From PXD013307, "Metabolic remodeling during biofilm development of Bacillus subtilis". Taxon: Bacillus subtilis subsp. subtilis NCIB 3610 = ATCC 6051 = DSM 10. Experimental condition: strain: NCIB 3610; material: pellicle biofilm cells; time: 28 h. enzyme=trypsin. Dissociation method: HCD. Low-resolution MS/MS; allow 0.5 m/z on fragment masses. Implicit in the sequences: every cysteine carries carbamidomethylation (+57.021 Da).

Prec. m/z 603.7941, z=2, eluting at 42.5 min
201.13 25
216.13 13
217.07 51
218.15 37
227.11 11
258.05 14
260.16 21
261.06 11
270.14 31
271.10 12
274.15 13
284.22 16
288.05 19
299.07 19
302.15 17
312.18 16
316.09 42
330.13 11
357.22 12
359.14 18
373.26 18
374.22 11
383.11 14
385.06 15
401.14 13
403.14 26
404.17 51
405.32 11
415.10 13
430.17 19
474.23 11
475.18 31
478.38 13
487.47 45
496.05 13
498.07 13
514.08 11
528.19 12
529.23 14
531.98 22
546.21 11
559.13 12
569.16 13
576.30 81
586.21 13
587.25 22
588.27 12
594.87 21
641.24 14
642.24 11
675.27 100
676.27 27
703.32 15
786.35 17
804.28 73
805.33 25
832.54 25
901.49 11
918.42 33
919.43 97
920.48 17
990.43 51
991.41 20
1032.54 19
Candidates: {"TDWEVTAWAK": 0.99}
Modifications: none; Formula: C56H79N13O17; Error: +1.6 ppm; Bond coverage: 6 of 9; Species: Bacillus subtilis; Order not fixed by the main ion series: T1-D2, W8-K10
Annotated peaks: 404.17 y3 | 475.18 y4 | 576.30 y5 | 675.27 y6 | 804.28 y7 | 990.43 y8 | 217.07 b2 | 403.14 b3 | 786.35 y7-H2O | 385.06 b3-H2O | 514.08 b4-H2O | 594.87 parent-H2O++ | 405.32 y3 iso1 | 676.27 y6 iso1 | 805.33 y7 iso1 | 991.41 y8 iso1